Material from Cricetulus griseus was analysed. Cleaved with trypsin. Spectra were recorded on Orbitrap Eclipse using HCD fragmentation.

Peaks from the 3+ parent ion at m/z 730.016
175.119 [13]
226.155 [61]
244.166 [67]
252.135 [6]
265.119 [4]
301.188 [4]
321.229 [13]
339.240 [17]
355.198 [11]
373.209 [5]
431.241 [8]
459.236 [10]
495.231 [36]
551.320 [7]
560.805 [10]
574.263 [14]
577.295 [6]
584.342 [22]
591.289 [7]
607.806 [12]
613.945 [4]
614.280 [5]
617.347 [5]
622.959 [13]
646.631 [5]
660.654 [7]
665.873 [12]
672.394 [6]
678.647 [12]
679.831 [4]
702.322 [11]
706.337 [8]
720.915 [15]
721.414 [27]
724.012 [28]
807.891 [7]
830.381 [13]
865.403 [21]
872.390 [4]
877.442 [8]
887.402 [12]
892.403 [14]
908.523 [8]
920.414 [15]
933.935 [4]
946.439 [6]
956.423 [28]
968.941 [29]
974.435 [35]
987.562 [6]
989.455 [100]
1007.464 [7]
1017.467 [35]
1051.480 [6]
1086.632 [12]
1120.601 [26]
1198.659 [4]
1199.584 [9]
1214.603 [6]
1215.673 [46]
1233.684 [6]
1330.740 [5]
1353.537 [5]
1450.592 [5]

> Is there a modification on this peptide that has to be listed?
Yes, report cyclisation to pyroglutamate on the N-terminus.

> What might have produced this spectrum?
[Gln->pyro-Glu]-QPLHDQQGSPKPGEESLSDR
Est. probability: 99%

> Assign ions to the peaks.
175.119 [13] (y1)
226.155 [61] (unknown)
244.166 [67] (unknown)
252.135 [6] (unknown)
265.119 [4] (unknown)
301.188 [4] (unknown)
321.229 [13] (unknown)
339.240 [17] (unknown)
355.198 [11] (unknown)
373.209 [5] (unknown)
431.241 [8] (a4)
459.236 [10] (b4)
495.231 [36] (y9++)
551.320 [7] (unknown)
560.805 [10] (unknown)
574.263 [14] (b5)
577.295 [6] (y5)
584.342 [22] (unknown)
591.289 [7] (b11-H2O++)
607.806 [12] (y11++)
613.945 [4] (unknown)
614.280 [5] (unknown)
617.347 [5] (unknown)
622.959 [13] (y17+++)
646.631 [5] (unknown)
660.654 [7] (y18+++)
665.873 [12] (unknown)
672.394 [6] (unknown)
678.647 [12] (unknown)
679.831 [4] (y13++)
702.322 [11] (b6)
706.337 [8] (y6)
720.915 [15] (unknown)
721.414 [27] (unknown)
724.012 [28] (prec-H2O+++)
807.891 [7] (y15++)
830.381 [13] (b7)
865.403 [21] (y16++)
872.390 [4] (unknown)
877.442 [8] (unknown)
887.402 [12] (b8)
892.403 [14] (y8)
908.523 [8] (unknown)
920.414 [15] (unknown)
933.935 [4] (y17++)
946.439 [6] (a9)
956.423 [28] (b9-H2O)
968.941 [29] (unknown)
974.435 [35] (b9)
987.562 [6] (unknown)
989.455 [100] (y9)
1007.464 [7] (b19++)
1017.467 [35] (unknown)
1051.480 [6] (unknown)
1086.632 [12] (unknown)
1120.601 [26] (unknown)
1198.659 [4] (unknown)
1199.584 [9] (b11)
1214.603 [6] (y11)
1215.673 [46] (unknown)
1233.684 [6] (unknown)
1330.740 [5] (unknown)
1353.537 [5] (unknown)
1450.592 [5] (unknown)
Looks chimeric with: KPLPDHVSIVEPK, charge 2, m/z 729.92; its peaks: 226.16 = b2 | 244.17 = y2 | 339.24 = b3 | 373.21 = y3 | 551.32 = b5 | 672.39 = y6 | 908.52 = y8 | 987.56 = b9 | 1086.63 = b10 | 1120.60 = y10 | 1215.67 = b11 | 1233.68 = y11 | 1330.74 = y12